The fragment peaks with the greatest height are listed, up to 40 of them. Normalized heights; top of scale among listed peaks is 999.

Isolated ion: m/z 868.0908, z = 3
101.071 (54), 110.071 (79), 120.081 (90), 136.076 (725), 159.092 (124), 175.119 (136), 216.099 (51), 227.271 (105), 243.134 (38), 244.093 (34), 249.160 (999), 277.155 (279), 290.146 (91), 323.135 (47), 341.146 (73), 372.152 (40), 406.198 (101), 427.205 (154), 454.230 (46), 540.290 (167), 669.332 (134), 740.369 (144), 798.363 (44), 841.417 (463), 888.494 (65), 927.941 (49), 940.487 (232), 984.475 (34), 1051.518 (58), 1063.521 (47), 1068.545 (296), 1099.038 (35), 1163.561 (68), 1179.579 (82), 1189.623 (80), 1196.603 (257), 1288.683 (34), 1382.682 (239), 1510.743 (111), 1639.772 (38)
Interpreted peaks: 249.160: a2+, 136.076: immonium Y, 841.417: y7+, 1068.545: y9+, 277.155: b2+, 1196.603: y10+, 1382.682: y11+, 940.487: y8+, 540.290: y4+, 427.205: y3+, 740.369: y6+, 175.119: y1+, 669.332: y5+, 159.092: immonium W, 1510.743: y12+, 406.198: b3+, 290.146: y2+, 1179.579: y10-NH3+, 110.071: immonium H, 1163.561: y20++, 1051.518: y9-NH3+, 101.071: immonium Q, 216.099: internal-TN, 927.941: y15++, 1063.521: y18++, 372.152: internal-NEQ, 243.134: internal-IE, 1639.772: y13+, 1099.038: y19++, 984.475: y16++, 244.093: internal-NE
Proposed peptide: YIEAGTLTNEQWQQVTAELHDR - very strong, 99%
Elemental formula: C113H172N32O39
Monoisotopic mass: 2601.2459 Da
Precursor error: +1.8 ppm
Intensity explained: 90%
Backbone bonds with an ion: 18 of 21
Precursor neutral mass: 2601.251 Da
Peptide ends: one end was not made by the enzyme

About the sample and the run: Peptides were produced with trypsin as the protease. Ion dissociation was performed by HCD.